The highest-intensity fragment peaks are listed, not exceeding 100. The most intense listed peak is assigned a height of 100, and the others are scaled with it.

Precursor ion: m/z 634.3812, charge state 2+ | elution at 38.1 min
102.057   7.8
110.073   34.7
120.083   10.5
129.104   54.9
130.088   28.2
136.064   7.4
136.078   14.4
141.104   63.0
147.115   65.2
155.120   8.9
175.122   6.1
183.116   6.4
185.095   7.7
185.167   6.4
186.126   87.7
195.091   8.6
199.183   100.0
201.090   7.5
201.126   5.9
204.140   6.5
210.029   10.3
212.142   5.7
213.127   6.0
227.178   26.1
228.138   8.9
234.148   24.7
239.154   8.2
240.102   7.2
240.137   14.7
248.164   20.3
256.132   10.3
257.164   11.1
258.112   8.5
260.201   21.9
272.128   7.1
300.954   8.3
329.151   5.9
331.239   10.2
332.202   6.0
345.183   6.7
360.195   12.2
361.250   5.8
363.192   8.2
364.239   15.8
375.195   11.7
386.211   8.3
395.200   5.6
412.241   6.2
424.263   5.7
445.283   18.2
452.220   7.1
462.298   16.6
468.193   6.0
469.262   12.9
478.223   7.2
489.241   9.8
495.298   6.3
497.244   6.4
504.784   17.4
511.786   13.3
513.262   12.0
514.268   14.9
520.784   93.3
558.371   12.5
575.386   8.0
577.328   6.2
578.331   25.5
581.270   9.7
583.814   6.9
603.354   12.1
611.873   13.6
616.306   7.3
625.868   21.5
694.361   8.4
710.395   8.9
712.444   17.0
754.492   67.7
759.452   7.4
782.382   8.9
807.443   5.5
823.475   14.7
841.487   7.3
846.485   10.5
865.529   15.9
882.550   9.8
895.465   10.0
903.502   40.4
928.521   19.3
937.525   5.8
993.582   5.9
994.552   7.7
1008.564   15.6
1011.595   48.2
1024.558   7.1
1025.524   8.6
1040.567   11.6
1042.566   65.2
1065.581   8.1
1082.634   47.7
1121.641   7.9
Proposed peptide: K(+57.02)AEQPVLNALK
Est. probability: 45%
Other candidates: (+57.02)-KAEQPVLNALK (40%)
The fragments leave the site open.
Observed mass: 1266.748 Da
Peak labels (best match):
- 754.492: y7
- 147.115: y1
- 129.104: y1-18
- 1011.595: y9
- 1082.634: y10
- 130.088: y1-17
- 260.201: y2
- 625.868: precursor-17(2+)
- 445.283: y4
- 504.784: b9(2+)
- 865.529: y8-17
- 1008.564: b9
- 514.268: b4
- 240.137: b2-17
- 823.475: b7
- 469.262: b8(2+)
- 558.371: y5
- 257.164: b2
- 331.239: y3
- 882.550: y8
- 710.395: b6
- 386.211: b3
- 239.154: b2-18
- 1121.641: b10
- 102.057: immonium E
- 497.244: b4-17
- 495.298: internal-PVLNA
- 412.241: b7(2+)
- 329.151: internal-AEQ
- 993.582: y9-18
- 937.525: b8
- 424.263: internal-PVLN

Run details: Conditions of this sample: material: bacterial cells; medium: meat simulation medium; time: exponential growth phase. Peptides were produced with trypsin as the protease. The instrument in this experiment was Q Exactive HF-X; ions were fragmented by HCD.